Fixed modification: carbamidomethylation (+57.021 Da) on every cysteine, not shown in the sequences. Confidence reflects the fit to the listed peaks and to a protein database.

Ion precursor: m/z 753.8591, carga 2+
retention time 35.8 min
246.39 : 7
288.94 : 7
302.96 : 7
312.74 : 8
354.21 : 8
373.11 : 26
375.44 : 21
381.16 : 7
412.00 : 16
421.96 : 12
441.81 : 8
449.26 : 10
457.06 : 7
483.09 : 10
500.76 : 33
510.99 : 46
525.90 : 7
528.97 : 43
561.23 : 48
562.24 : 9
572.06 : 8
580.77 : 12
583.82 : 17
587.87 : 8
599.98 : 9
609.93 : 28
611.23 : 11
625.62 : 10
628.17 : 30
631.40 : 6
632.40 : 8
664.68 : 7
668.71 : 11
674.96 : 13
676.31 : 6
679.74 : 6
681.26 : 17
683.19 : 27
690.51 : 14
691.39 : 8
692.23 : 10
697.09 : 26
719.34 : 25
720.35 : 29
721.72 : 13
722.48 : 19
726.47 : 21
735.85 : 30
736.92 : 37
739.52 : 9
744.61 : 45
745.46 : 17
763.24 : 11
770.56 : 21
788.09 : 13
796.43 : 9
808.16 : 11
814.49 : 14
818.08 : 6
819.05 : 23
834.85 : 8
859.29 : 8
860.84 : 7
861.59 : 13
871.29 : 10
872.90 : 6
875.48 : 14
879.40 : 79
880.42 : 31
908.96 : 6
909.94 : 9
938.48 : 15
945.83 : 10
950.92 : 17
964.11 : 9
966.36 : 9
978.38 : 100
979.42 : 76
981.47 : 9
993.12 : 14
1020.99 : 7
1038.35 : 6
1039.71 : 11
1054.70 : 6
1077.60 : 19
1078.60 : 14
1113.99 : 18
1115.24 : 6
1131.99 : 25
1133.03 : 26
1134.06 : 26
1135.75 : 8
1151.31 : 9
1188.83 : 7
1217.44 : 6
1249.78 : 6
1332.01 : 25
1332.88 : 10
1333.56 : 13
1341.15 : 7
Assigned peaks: [(373.11, "b4"), (412.00, "b5-H2O"), (528.97, "b6"), (561.23, "y4"), (562.24, "y4 isotope"), (628.17, "b7"), (632.40, "y5"), (719.34, "y6"), (744.61, "precursor-H2O²⁺"), (875.48, "b9"), (879.40, "y7"), (880.42, "y7 isotope"), (978.38, "y8"), (979.42, "y8 isotope"), (1077.60, "y9"), (1078.60, "y9 isotope")]
Hits:
  SGLDGVVCSAWEAR [0.99]
Mods: only the fixed ones | Share of listed intensity explained: 34% | From protein: Orotidine 5'-phosphate decarboxylase (pyrF, A0A2T5IL24) | Position in protein: 153-166 | Residues whose order the peaks leave open: S1-D4, W11-R14

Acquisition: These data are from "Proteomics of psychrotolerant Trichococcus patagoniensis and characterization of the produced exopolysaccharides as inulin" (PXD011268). The sample was obtained from Trichococcus patagoniensis. The sample: strain: DSM 18806T; material: cells; treatment: growth at 0 °C; extract: French press lysate, in-gel tryptic digest; fraction: gel slice d. The proteins underwent trypsin digestion. MS instrument: LTQ Orbitrap | fragmentation: CID. Fragments were measured at unit resolution, so match them within 0.5 m/z.